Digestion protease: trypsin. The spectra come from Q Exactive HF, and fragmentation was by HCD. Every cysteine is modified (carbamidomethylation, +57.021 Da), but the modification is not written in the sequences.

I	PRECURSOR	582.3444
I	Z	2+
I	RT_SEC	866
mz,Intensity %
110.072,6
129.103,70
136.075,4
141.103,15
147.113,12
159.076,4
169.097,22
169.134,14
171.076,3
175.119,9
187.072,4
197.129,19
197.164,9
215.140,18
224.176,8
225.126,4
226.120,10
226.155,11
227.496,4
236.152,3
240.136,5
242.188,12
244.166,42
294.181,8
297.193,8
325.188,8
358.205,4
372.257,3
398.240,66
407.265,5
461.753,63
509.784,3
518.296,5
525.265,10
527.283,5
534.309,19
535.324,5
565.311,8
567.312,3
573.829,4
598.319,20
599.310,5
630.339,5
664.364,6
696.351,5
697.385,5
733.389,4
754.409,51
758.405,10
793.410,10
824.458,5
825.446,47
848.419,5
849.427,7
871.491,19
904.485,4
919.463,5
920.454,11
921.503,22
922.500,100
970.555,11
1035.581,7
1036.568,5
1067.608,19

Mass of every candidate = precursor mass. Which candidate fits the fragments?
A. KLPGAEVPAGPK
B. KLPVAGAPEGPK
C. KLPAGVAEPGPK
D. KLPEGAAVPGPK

Choose C, KLPAGVAEPGPK.

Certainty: very strong
Annotated peaks:
129.103 → y1-H2O
141.103 → internal PA-CO
147.113 → y1
169.097 → internal PA
224.176 → b2-H2O
226.120 → internal PAG
226.155 → y2-H2O
242.188 → b2
244.166 → y2
325.188 → internal PAGV
398.240 → y4
461.753 → y10^2
509.784 → y11-NH3^2
518.296 → y11^2
525.265 → internal PAGVAE
527.283 → y5
573.829 → precursor-NH3^2
598.319 → y6
697.385 → y7
754.409 → y8
825.446 → y9
904.485 → y10-H2O
922.500 → y10
1035.581 → y11